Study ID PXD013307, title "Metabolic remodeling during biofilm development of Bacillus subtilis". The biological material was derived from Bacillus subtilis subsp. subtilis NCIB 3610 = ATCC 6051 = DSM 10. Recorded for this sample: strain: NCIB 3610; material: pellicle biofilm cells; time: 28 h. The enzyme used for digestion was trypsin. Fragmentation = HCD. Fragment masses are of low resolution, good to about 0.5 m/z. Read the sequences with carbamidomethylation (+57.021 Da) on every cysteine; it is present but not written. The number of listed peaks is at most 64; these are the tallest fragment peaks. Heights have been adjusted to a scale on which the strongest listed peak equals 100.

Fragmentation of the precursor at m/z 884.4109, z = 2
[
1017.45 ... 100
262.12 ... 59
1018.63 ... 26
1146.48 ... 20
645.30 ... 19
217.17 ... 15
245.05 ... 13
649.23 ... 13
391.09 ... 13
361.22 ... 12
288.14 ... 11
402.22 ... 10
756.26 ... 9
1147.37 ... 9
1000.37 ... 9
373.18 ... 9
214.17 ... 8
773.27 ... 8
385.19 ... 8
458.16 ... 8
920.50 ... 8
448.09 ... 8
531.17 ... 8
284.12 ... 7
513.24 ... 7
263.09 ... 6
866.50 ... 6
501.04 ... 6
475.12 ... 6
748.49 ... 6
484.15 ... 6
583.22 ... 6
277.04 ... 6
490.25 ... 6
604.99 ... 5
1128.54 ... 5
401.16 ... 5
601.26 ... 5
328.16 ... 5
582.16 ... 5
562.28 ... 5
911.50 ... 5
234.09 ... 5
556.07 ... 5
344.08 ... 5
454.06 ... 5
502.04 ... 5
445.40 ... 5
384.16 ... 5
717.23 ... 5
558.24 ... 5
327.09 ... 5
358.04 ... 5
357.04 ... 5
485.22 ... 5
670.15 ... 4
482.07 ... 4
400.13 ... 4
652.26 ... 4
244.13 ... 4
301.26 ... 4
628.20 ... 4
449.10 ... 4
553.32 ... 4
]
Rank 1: FNVNM[Oxidation]EPFQNENIR
ID confidence: 99%
Other contenders: -
Mods: oxidation on M5 | Chemical formula: C76H114N22O25S | Error: +1.5 ppm | Explained intensity: 62% | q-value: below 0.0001 | From protein: Dipeptide-binding protein DppE (dppE, P26906)
Fragment ions: 1017.45 is y8 | 262.12 is b2 | 1018.63 is y8 13C | 1146.48 is y9 | 645.30 is y5 | 245.05 is b2-NH3 | 361.22 is b3 | 288.14 is y2 | 402.22 is y3 | 756.26 is y6-NH3 | 1147.37 is y9 13C | 1000.37 is y8-NH3 | 773.27 is y6 | 385.19 is y3-NH3 | 458.16 is b4-NH3 | 920.50 is y7 | 531.17 is y4 | 513.24 is y4-H2O | 475.12 is b4 | 1128.54 is y9-H2O | 234.09 is a2 | 344.08 is b3-NH3 | 384.16 is y3-H2O | 244.13 is b2-H2O | 628.20 is y5-NH3